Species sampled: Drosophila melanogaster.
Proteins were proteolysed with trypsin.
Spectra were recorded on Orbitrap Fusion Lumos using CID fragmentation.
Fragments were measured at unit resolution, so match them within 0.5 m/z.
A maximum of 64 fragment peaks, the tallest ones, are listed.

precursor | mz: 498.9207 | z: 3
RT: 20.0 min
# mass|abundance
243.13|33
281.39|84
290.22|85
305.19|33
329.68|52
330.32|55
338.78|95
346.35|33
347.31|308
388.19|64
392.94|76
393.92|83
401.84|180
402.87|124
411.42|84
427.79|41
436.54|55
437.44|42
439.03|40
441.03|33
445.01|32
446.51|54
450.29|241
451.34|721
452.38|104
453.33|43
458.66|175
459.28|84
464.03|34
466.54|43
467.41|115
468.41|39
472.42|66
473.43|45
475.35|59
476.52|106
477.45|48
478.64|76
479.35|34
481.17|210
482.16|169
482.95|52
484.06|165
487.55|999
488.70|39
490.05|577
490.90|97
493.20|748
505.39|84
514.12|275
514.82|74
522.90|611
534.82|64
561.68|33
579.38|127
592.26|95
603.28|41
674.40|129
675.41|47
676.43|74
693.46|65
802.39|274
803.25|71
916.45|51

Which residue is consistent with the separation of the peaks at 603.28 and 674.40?
The difference is 71.12, which corresponds to alanine (A), residue mass 71.04.

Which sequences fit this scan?
SDRDEAQNQK(tmtpro)
Posterior probability: 98%

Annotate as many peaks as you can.
p-H2O^3+ 493.20, y1 451.34, b9^2+ 522.90, y3^2+ 347.31, b7 802.39, b7^2+ 401.84, b8^2+ 458.66, b6 674.40, y2 579.38, y1 M+1 452.38, y2^2+ 290.22, y4^2+ 411.42, y3-NH3 676.43, b7 M+1 803.25, y3 693.46, b8 916.45, b5 603.28

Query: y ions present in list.
y1, y2, y3 and y4.

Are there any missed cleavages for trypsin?
1; cleavage was missed after R3.

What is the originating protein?
FI23980p1 (Gpkow, Q9VES0), residues 325 to 334.

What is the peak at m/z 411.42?
m/z 411.42 is assigned as y4^2+, that is, the last 4 residues (QNQK), charge 2+.